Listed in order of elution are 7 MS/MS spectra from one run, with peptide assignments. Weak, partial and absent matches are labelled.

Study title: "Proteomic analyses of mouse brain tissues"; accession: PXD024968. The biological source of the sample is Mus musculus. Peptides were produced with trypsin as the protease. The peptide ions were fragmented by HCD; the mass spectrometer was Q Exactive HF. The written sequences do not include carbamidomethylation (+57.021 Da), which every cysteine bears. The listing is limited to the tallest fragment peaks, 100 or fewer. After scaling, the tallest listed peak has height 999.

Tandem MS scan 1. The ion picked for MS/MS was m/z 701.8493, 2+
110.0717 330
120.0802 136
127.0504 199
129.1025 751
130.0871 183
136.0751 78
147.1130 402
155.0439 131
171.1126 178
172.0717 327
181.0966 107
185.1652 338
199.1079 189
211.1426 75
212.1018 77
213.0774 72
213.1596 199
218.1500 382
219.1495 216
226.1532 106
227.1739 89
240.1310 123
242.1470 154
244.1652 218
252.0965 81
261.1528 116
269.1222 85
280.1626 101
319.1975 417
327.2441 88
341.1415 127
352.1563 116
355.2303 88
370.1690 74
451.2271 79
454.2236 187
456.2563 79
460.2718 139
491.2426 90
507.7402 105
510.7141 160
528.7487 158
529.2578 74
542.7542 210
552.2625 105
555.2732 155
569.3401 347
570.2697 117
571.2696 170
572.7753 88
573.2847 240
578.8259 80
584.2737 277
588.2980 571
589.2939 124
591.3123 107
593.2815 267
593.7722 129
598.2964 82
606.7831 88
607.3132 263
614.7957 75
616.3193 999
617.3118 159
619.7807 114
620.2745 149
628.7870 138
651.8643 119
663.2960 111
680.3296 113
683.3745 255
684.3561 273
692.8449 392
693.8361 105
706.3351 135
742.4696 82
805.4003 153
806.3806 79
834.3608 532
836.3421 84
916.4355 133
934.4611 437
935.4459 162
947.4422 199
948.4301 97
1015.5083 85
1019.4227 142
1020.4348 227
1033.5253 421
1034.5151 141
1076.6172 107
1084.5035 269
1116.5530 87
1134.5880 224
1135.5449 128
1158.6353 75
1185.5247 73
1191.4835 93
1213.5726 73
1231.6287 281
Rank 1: GNPTVEVDLHTAK with a sodium ion in place of a proton (+21.982 Da); the site is not settled
How sure: very likely, 90%
Marked peaks: 110.0717 is imm. H, 129.1025 is y1-H2O, 130.0871 is y1-NH3, 147.1130 is y1, 155.0439 is b2-NH3, 171.1126 is int. PT-CO, 172.0717 is b2, 181.0966 is int. PT-H2O, 199.1079 is int. PT, 212.1018 is int. NP, 218.1500 is y2, 252.0965 is b3-NH3, 269.1222 is b3, 319.1975 is y3, 352.1563 is b4-H2O, 370.1690 is b4, 451.2271 is b5-H2O, 456.2563 is y4, 542.7542 is b10^2, 569.3401 is y5, 584.2737 is b11-H2O^2, 593.2815 is b11^2, 607.3132 is y11-H2O^2, 616.3193 is y11^2, 663.2960 is int. PTVE[Cation:Na]VD, 692.8449 is parent-H2O^2, 834.3608 is b8, 934.4611 is y8, 947.4422 is b9, 1015.5083 is y9-H2O, 1033.5253 is y9, 1084.5035 is b10, 1116.5530 is y10-H2O, 1134.5880 is y10, 1231.6287 is y11

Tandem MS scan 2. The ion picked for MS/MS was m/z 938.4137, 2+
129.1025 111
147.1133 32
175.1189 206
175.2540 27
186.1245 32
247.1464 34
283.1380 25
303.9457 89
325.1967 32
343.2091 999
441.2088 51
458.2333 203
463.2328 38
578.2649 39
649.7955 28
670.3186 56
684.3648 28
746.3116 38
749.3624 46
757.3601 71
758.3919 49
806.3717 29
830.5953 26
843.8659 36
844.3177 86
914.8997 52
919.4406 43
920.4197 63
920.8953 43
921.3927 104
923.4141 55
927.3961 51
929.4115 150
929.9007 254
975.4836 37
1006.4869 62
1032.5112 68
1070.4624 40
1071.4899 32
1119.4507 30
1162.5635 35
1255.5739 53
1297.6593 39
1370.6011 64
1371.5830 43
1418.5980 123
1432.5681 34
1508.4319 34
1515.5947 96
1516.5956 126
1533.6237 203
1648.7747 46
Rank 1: NGKYDLDFKSPDDPAR + a calcium ion in place of two protons (+37.947 Da) (site open)
How sure: very likely, 90%
Marked peaks: 175.1189 is y1, 186.1245 is int. GK, 283.1380 is b3-NH3, 343.2091 is y3, 441.2088 is y4-NH3, 458.2333 is y4, 463.2328 is b4, 578.2649 is b5, 649.7955 is y11^2, 670.3186 is y6, 757.3601 is y7, 843.8659 is y14-H2O^2, 844.3177 is b7, 929.4115 is parent-H2O^2, 929.9007 is parent-NH3^2, 1032.5112 is y9, 1418.5980 is b12, 1515.5947 is b13-H2O, 1516.5956 is b13-NH3, 1533.6237 is b13

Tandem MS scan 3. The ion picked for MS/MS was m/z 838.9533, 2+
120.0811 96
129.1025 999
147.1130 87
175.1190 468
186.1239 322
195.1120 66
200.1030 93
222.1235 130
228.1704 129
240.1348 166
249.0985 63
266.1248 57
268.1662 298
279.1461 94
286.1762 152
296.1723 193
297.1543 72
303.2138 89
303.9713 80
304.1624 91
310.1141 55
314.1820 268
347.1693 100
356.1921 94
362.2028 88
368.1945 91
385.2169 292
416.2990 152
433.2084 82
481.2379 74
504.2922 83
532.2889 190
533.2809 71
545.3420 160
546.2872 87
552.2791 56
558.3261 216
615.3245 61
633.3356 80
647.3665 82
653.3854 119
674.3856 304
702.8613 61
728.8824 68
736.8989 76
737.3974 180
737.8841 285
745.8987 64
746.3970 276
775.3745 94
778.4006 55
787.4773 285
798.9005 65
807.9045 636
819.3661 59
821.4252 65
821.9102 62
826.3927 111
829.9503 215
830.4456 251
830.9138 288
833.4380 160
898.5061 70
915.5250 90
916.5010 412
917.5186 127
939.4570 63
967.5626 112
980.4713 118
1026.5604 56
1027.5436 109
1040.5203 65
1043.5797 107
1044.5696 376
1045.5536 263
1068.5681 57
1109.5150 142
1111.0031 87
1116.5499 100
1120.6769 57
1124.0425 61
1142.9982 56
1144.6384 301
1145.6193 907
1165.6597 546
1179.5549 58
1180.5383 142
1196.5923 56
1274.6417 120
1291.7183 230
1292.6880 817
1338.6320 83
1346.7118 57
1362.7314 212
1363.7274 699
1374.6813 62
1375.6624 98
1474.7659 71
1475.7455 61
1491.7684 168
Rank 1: GKQAFTQQ[Deamidated]IEELKR
How sure: toss-up, 55%
Not ruled out: GKQAFTQ[Deamidated]QIEELKR [toss-up, 45%]
Marked peaks, taking the likeliest candidate: 120.0811 is imm. F, 175.1190 is y1, 186.1239 is b2, 200.1030 is int. QA, 296.1723 is b3-H2O, 297.1543 is b3-NH3, 303.2138 is y2, 314.1820 is b3, 347.1693 is int. QAF, 368.1945 is b4-NH3, 385.2169 is b4, 416.2990 is y3, 504.2922 is a5, 532.2889 is b5, 545.3420 is y4, 615.3245 is b6-H2O, 633.3356 is b6, 674.3856 is y5, 737.3974 is y12-H2O^2, 737.8841 is y12-NH3^2, 746.3970 is y12^2, 787.4773 is y6, 829.9503 is parent-H2O^2, 830.4456 is parent-NH3^2, 898.5061 is y7-H2O, 916.5010 is y7, 1026.5604 is y8-H2O, 1027.5436 is y8-NH3, 1044.5696 is y8, 1145.6193 is y9, 1292.6880 is y10, 1363.7274 is y11, 1374.6813 is b12, 1474.7659 is y12-NH3, 1491.7684 is y12

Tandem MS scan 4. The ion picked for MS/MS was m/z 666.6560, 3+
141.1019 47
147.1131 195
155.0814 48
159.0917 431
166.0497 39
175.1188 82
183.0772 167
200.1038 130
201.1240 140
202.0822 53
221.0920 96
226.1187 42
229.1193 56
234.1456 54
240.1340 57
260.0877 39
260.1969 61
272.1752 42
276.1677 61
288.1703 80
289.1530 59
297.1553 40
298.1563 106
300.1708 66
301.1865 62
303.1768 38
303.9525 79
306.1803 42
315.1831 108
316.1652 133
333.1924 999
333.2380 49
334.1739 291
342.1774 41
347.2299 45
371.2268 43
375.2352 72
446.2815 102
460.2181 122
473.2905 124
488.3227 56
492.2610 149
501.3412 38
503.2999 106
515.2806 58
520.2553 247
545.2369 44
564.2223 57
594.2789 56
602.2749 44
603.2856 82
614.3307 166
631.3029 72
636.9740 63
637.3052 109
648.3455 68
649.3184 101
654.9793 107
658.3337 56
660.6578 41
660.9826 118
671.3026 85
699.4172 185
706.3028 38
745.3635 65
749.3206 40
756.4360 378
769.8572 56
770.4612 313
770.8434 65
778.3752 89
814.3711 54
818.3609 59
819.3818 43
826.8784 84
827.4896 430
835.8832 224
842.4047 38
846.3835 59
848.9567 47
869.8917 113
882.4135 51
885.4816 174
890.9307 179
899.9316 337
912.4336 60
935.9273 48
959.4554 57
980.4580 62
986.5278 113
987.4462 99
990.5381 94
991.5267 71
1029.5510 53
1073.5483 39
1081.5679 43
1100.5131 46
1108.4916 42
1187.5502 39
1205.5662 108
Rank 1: AQKDEEKMEIQEIQLK with a calcium ion in place of two protons (+37.947 Da); the site is not settled
How sure: very likely, 90%
Marked peaks: 147.1131 is y1, 183.0772 is b2-NH3, 200.1038 is b2, 260.1969 is y2, 371.2268 is y3-NH3, 501.3412 is y4, 564.2223 is b9^2, 660.6578 is parent-H2O^3, 660.9826 is parent-NH3^3, 749.3206 is b12^2, 769.8572 is y12-NH3^2, 778.3752 is y12^2, 826.8784 is y13-H2O^2, 835.8832 is y13^2, 869.8917 is b14^2, 890.9307 is y14-H2O^2, 899.9316 is y14^2

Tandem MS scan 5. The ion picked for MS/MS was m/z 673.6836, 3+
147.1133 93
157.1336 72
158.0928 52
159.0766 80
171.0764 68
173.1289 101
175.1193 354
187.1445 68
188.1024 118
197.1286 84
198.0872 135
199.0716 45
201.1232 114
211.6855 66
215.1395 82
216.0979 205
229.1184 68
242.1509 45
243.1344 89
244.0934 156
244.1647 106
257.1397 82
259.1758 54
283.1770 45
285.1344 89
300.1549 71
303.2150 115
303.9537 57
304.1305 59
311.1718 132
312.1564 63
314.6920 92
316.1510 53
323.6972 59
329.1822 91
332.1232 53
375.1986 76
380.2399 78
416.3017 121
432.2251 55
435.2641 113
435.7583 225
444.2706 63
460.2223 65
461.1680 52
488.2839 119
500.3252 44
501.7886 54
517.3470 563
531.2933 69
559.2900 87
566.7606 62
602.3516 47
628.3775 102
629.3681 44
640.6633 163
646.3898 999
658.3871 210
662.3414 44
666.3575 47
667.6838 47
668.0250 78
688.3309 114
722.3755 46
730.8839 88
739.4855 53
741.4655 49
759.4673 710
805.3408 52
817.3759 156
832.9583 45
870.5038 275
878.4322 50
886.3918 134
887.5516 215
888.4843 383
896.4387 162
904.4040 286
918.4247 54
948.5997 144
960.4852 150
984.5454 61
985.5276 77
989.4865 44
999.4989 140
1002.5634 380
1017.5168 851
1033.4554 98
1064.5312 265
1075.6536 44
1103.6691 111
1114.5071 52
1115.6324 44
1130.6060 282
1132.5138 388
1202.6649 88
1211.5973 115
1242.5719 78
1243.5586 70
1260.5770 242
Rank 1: VKN[Ammonia-loss]AYEESLDQLETLKR
How sure: likely, 70%
Marked peaks: 158.0928 is y1-NH3, 173.1289 is int. SL-CO, 175.1193 is y1, 187.1445 is int. TL-CO, 197.1286 is int. TL-H2O, 201.1232 is int. SL, 215.1395 is int. TL, 216.0979 is int. DQ-CO, 229.1184 is int. LD, 242.1509 is int. QL, 243.1344 is int. LE, 244.0934 is int. DQ, 259.1758 is y4^2, 303.2150 is y2, 314.6920 is y5-H2O^2, 316.1510 is int. SLD, 323.6972 is y5^2, 332.1232 is int. N[Ammonia-loss]AY, 380.2399 is y6^2, 416.3017 is y3, 435.2641 is y7-H2O^2, 435.7583 is y7-NH3^2, 444.2706 is y7^2, 460.2223 is int. KN[Ammonia-loss]AY, 461.1680 is int. N[Ammonia-loss]AYE, 500.3252 is y4-NH3, 501.7886 is y8^2, 517.3470 is y4, 531.2933 is a5, 559.2900 is b5, 566.7606 is b10^2, 628.3775 is y5-H2O, 629.3681 is y5-NH3, 640.6633 is y16^3, 646.3898 is y5, 666.3575 is y11^2, 667.6838 is parent-H2O^3, 688.3309 is b6, 722.3755 is y12-NH3^2, 730.8839 is y12^2, 741.4655 is y6-H2O, 759.4673 is y6, 817.3759 is b7, 870.5038 is y7-NH3, 886.3918 is b8-H2O, 896.4387 is y15^2, 904.4040 is b8, 960.4852 is y16^2, 984.5454 is y8-H2O, 985.5276 is y8-NH3, 1002.5634 is y8, 1114.5071 is b10-H2O, 1115.6324 is y9, 1132.5138 is b10, 1202.6649 is y10, 1242.5719 is b11-H2O, 1243.5586 is b11-NH3, 1260.5770 is b11

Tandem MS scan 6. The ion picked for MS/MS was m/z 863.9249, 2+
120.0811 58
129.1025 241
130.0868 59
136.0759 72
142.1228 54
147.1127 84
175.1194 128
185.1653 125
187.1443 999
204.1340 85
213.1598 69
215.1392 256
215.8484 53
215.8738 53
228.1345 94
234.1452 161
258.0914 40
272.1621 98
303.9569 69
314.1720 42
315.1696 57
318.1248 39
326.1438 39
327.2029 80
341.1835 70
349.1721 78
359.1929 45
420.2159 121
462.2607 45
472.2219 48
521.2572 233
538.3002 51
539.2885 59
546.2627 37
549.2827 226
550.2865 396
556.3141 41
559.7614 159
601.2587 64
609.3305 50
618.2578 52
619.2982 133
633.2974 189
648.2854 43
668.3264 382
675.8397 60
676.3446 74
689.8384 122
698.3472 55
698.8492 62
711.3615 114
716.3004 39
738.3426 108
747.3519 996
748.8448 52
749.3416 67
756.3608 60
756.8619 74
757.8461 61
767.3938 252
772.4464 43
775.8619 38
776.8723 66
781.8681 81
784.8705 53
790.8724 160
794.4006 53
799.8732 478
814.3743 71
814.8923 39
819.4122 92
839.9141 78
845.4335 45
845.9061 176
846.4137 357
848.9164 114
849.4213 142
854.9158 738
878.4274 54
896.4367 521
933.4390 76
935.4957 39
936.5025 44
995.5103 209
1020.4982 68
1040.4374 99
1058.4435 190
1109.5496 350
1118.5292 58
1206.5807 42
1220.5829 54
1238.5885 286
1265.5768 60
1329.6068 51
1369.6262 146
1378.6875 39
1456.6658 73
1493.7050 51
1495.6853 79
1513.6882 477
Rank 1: VLNASAIPEGQFIDSK + a potassium ion in place of a proton (+37.956 Da) (site open)
How sure: very likely, 90%
Marked peaks: 120.0811 is imm. F, 129.1025 is y1-H2O, 130.0868 is y1-NH3, 147.1127 is y1, 185.1653 is a2, 213.1598 is b2, 234.1452 is y2, 327.2029 is b3, 349.1721 is y3, 462.2607 is y4, 538.3002 is b6-H2O, 539.2885 is b6-NH3, 556.3141 is b6, 609.3305 is y5, 748.8448 is y14-H2O^2, 749.3416 is y14-NH3^2, 757.8461 is y14^2, 794.4006 is y7, 814.3743 is y15^2, 854.9158 is parent-H2O^2, 933.4390 is b9, 1040.4374 is y9-H2O, 1058.4435 is y9, 1118.5292 is b11, 1265.5768 is b12, 1329.6068 is y12, 1378.6875 is b13, 1493.7050 is b14

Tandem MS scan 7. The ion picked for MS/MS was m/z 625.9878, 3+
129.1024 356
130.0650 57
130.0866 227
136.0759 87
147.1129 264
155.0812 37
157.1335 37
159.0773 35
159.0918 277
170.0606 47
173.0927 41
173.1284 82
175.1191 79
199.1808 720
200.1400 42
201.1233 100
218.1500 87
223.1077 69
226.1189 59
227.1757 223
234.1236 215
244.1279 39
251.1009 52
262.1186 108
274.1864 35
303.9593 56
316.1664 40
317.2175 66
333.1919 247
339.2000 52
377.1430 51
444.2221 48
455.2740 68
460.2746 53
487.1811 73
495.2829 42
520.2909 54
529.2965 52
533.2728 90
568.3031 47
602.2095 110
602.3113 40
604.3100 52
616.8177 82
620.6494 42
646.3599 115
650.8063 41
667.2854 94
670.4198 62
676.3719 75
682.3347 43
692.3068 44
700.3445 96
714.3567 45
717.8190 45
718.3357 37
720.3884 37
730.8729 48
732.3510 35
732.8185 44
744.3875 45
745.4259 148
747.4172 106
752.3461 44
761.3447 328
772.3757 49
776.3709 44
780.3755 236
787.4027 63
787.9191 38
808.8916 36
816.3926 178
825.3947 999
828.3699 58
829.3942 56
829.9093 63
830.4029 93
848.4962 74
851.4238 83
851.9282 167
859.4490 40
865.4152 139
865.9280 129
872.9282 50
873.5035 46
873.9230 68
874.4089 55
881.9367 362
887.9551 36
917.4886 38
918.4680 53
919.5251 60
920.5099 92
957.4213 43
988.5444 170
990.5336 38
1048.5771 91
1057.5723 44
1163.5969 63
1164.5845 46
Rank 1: LLSYVDDEAFIRDVAK, carrying a sodium ion in place of a proton (+21.982 Da) at an undetermined site
How sure: very likely, 90%
Marked peaks: 129.1024 is y1-H2O, 130.0866 is y1-NH3, 136.0759 is imm. Y, 147.1129 is y1, 199.1808 is a2, 200.1400 is y2-H2O, 201.1233 is y2-NH3, 218.1500 is y2, 223.1077 is int. SY-CO, 227.1757 is b2, 251.1009 is int. SY, 317.2175 is y3, 460.2746 is y8^2, 487.1811 is int. SYVD[Cation:Na], 650.8063 is y11^2, 700.3445 is y12^2, 714.3567 is b12-NH3^2, 780.3755 is b13^2, 816.3926 is y14-H2O^2, 825.3947 is y14^2, 828.3699 is b7, 829.9093 is b14^2, 848.4962 is y7, 865.4152 is b15^2, 872.9282 is y15-H2O^2, 881.9367 is y15^2, 919.5251 is y8, 957.4213 is b8, 1048.5771 is y9, 1163.5969 is y10